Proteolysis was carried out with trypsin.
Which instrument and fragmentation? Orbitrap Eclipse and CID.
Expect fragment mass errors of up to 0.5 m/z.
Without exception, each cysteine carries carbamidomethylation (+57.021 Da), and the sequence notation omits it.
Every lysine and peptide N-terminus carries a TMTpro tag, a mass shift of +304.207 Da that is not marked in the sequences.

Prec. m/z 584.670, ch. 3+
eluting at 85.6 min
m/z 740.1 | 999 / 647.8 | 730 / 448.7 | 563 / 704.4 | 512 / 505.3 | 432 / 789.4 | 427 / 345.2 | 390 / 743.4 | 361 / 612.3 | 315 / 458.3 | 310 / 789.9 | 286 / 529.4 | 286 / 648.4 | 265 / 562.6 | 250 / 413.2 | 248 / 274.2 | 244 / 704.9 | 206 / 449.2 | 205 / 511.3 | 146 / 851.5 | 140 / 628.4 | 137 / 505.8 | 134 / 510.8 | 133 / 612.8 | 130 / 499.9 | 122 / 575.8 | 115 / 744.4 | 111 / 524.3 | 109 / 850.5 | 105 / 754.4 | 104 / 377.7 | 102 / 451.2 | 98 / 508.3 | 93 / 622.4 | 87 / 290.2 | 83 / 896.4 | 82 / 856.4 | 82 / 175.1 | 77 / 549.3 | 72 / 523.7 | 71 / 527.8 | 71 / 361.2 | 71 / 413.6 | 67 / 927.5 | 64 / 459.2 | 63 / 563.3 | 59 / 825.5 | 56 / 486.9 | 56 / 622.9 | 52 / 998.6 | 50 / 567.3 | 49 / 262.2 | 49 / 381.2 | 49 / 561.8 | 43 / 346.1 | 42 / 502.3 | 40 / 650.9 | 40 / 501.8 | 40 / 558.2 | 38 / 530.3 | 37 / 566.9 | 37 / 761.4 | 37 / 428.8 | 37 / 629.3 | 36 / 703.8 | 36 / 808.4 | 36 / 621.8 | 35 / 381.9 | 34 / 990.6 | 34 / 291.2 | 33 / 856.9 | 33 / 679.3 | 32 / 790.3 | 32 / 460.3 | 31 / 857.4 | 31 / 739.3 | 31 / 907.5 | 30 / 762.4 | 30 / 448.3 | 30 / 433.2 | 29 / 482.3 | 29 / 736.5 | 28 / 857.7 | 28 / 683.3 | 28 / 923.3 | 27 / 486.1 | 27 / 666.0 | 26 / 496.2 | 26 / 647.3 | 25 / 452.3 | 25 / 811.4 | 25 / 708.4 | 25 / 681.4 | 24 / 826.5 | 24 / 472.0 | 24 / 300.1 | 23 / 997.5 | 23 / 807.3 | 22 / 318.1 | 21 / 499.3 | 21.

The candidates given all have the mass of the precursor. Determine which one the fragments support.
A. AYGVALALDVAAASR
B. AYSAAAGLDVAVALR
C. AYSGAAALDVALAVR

AYSGAAALDVALAVR, listed as C.

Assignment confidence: firm
Peak identities: 175.1 y1, 274.2 y2, 345.2 y3, 377.7 b5^2, 428.8 y8^2, 448.7 b7^2, 458.3 y4, 459.2 y4 M+1, 499.9 y10^2, 505.3 b8^2, 511.3 a2, 529.4 y5, 530.3 y5 M+1, 612.3 b10^2, 628.4 y6, 629.3 y6 M+1, 647.8 b11^2, 683.3 b4, 704.4 b12^2, 740.1 b13^2, 743.4 y7, 744.4 y7 M+1, 754.4 b5, 789.4 b14^2, 825.5 b6, 826.5 b6 M+1, 856.4 y8, 896.4 b7, 927.5 y9, 998.6 y10